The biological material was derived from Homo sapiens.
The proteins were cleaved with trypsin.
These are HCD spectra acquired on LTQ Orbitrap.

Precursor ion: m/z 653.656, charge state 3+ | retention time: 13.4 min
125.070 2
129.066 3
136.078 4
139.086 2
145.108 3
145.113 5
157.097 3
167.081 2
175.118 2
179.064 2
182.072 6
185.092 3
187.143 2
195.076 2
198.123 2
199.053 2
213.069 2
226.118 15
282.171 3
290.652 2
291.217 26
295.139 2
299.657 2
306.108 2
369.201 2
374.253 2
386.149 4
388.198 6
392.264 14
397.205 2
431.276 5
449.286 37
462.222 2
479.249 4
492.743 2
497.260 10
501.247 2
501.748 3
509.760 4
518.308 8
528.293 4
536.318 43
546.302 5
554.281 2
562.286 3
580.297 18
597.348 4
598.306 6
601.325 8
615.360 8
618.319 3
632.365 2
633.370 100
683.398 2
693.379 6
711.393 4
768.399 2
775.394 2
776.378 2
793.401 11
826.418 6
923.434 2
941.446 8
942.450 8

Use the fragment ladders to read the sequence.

Precursor neutral mass is 1957.946 Da (m/z 653.656, charge state 3+).

Take water plus a proton (19.018) as the start and read the y series from the C-terminus:
y1 291.217: +272.199 = K(+144.10)
y2 392.264: +101.047 = T
y3 449.286: +57.022 = G
y4 536.318: +87.032 = S
y5 633.370: +97.052 = P
y6 793.401: +160.031 = C(+57.02)
Delta (MH+ - last y): 1165.55 = a gap that this step does not resolve

b series read N-terminus first; origin at a proton (1.007):
b1 282.171: +281.164 = H with the terminal +144.10
b2 369.201: +87.030 = S
b3 497.260: +128.059 = Q
b4 598.306: +101.046 = T
b5 711.393: +113.087 = L/I
b6 826.418: +115.025 = D
b7 941.446: +115.028 = D

Across the two ladders, b 941.446 to the complement of y 793.401: 225.11 = a gap that could be P + Q

From these steps alone: (+144.10)-HSQTLDD<gap 225.11>C(+57.02)PSGTK(+144.10). Each L may be isoleucine.

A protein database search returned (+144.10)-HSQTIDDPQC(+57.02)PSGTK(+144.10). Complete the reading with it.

Gap 225.11 -> PQ (225.111)
The peptide's calculated mass is 1957.941 Da.

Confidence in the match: very high
Peak annotations: 633.37 [y5+]; 536.32 [y4+]; 449.29 [y3+]; 291.22 [y1+]; 580.30 [b4-H2O+]; 226.12 [int PQ]; 392.26 [y2+]; 793.40 [y6+]; 497.26 [b3+]; 942.45 [b7+ isotope]; 518.31 [y4-H2O+]; 615.36 [y5-H2O+]; 941.45 [b7+]; 826.42 [b6+]; 693.38 [b5-H2O+]; 388.20 [y6-H2O++]; 598.31 [b4+]; 431.28 [y3-H2O+]; 711.39 [b5+]; 479.25 [b3-H2O+]; 509.76 [y8++]; 386.15 [int PQC(+57.02)]; 282.17 [b1+]; 185.09 [int PS]; 157.10 [int PS-CO]; 167.08 [int PS-H2O]; 290.65 [b4-H2O++]; 198.12 [int PQ-CO]; 374.25 [y2-H2O+]; 776.38 [y6-NH3+]; 369.20 [b2+]; 501.25 [y8-NH3++]; 775.39 [y6-H2O+]; 299.66 [b4++]; 683.40 [a5+]; 923.43 [b7-H2O+]; 397.21 [y6++]; 462.22 [b7-H2O++]